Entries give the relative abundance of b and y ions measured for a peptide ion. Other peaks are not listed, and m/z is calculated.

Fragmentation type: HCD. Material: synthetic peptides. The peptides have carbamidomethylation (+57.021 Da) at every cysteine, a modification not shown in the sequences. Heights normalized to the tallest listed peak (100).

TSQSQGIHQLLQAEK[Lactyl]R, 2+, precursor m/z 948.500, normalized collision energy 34
175.119 63 <y1>
375.235 80 <y2>
504.278 44 <y3>
575.315 93 <y4>
703.373 83 <y5>
816.457 100 <y6>
929.541 63 <y7>
1057.600 66 <y8>

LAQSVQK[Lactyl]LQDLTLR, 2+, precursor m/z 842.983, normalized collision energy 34
175.119 18 <y1>
185.128 14 <b2>
288.203 9 <y2>
313.187 17 <b3>
389.251 16 <y3>
400.219 10 <b4>
499.287 5 <b5>
502.335 31 <y4>
593.843 2 <y9++>
617.362 21 <y5>
627.346 3 <b6>
745.420 41 <y6>
827.462 4 <b7>
858.504 58 <y7>
1058.620 57 <y8>
1186.679 100 <y9>
1285.747 31 <y10>
1372.779 57 <y11>
1500.838 4 <y12>
1571.875 2 <y13>

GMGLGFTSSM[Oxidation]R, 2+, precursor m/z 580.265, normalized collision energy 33
175.119 62 <y1>
189.069 32 <b2>
246.091 69 <b3>
496.218 21 <y4>
597.266 45 <y5>
744.334 15 <y6>
801.356 100 <y7>
914.440 9 <y8>
971.461 27 <y9>

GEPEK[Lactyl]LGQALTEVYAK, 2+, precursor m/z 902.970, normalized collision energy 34
147.113 19 <y1>
187.071 6 <b2>
218.150 33 <y2>
284.124 7 <b3>
381.213 40 <y3>
413.167 4 <b4>
480.282 23 <y4>
609.324 15 <y5>
613.283 20 <b5>
663.333 2 <b12++>
696.890 4 <y12++>
710.372 23 <y6>
726.367 12 <b6>
783.388 2 <b7>
809.938 24 <y14++>
823.456 19 <y7>
894.493 29 <y8>
911.447 2 <b8>
982.484 3 <b9>
1022.552 11 <y9>
1079.573 100 <y10>
1192.657 54 <y11>
1392.773 18 <y12>
1521.816 3 <y13>
1618.869 4 <y14>

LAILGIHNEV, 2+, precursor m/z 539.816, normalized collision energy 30
118.086 20 <y1>
185.128 91 <b2>
298.213 61 <b3>
447.756 8 <y8++>
498.231 44 <y4>
611.315 12 <y5>
668.336 100 <y6>
781.420 99 <y7>
894.504 71 <y8>
965.541 27 <y9>

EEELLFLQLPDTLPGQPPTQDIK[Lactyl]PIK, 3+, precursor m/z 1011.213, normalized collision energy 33
147.113 22 <y1>
259.092 10 <b2>
260.197 10 <y2>
357.250 29 <y3>
388.135 14 <b3>
501.219 12 <b4>
557.366 10 <y4>
604.848 68 <y10++>
614.303 10 <b5>
761.372 25 <b6>
874.456 11 <b7>
1002.514 22 <b8>
1014.583 10 <y8>
1015.562 11 <y18++>
1111.636 25 <y9>
1115.598 17 <b9>
1208.688 100 <y10>
1209.668 75 <y21++>
1490.821 36 <y13>